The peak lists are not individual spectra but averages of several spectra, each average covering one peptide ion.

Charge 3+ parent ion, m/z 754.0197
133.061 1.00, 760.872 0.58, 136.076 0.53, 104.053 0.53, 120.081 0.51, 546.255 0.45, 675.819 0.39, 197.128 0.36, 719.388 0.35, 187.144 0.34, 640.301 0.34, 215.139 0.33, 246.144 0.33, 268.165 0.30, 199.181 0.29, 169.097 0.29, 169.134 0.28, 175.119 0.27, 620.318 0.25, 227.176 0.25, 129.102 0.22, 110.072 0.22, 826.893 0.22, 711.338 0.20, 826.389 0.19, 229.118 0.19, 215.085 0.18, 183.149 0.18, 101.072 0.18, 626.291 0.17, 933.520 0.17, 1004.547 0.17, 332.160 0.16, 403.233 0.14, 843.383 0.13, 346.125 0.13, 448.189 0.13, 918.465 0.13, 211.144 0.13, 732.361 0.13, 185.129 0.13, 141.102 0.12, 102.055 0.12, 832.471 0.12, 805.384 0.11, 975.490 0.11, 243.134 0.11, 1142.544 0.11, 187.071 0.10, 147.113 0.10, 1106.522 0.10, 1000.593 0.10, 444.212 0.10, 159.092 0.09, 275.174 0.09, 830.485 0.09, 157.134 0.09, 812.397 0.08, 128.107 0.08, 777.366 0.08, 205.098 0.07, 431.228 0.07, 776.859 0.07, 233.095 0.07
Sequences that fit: {"VPAYDPEAVAEHAIGMMMTLN": 0.99}
Modifications: none
Elemental formula: C98H154N24O31S3
Theoretical neutral mass: 2259.0374 Da
Bonds covered: 13 of 20
Species: Escherichia coli
Ions assigned:
Imm-E: 102.055
Imm-M: 104.053
Imm-H: 110.072
y1: 133.061
Imm-Y: 136.076
int PA-CO: 141.102
int AI-CO: 157.134
int PA: 169.097
a2: 169.134
int AI: 185.129
int TL-CO: 187.144
b2: 197.128
int MT-CO: 205.098
int MT-H2O: 215.085
int TL: 215.139
y2-NH3: 229.118
int MT: 233.095
y2: 246.144
b3: 268.165
int PAY: 332.160
a4: 403.233
b4: 431.228
b5: 546.255
b12 2+: 640.301
b13 2+: 675.819
b14 2+: 732.361
b15 2+: 760.872
b16 2+: 826.389
b16 2+ M+1: 826.893
b8: 843.383
b11: 1142.544

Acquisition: Species of origin: Escherichia coli. Fragmentation | HCD.